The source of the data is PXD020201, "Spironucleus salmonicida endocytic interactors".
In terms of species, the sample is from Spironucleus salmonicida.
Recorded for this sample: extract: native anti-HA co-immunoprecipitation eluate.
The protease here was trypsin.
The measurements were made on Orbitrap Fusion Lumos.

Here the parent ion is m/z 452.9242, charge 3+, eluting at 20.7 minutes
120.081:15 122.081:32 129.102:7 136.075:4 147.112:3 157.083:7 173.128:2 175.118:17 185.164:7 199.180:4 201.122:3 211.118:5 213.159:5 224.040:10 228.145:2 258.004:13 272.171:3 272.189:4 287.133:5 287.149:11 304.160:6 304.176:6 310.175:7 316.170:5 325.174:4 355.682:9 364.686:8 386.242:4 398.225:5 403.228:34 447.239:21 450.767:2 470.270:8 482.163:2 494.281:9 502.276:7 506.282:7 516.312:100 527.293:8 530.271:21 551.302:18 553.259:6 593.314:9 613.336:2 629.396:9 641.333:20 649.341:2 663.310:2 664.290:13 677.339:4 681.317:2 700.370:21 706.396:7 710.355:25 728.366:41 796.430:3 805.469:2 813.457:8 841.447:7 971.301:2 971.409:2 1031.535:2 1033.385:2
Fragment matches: y1 = 175.118, y2 = 304.160, y3 = 403.228, y4 = 516.312, y5 = 629.396, b2 = 228.145, b4 = 470.270, b5 = 527.293, b6 = 641.333, b7 = 728.366, b7 2+ = 364.686, b8 = 841.447, y2-NH3 = 287.133, b2-NH3 = 211.118, b7-H2O = 710.355, b7-H2O 2+ = 355.682, a6 = 613.336, a7 = 700.370, a8 = 813.457, internal SI-CO = 173.128, internal IV-CO = 185.164, internal SI = 201.122, internal IV = 213.159
Matches: {"ARLEGNSIIVER": "99%"}
Modifications: none | Chemical formula: C57H101N19O19 | Mass error: -1.0 ppm | Share of listed intensity explained: 55% | Bond coverage: 9 of 11 | From protein: ClpB protein (SS50377_15700, V6LIM3) | Location: 853-864 | Precursor neutral mass: 1355.751 Da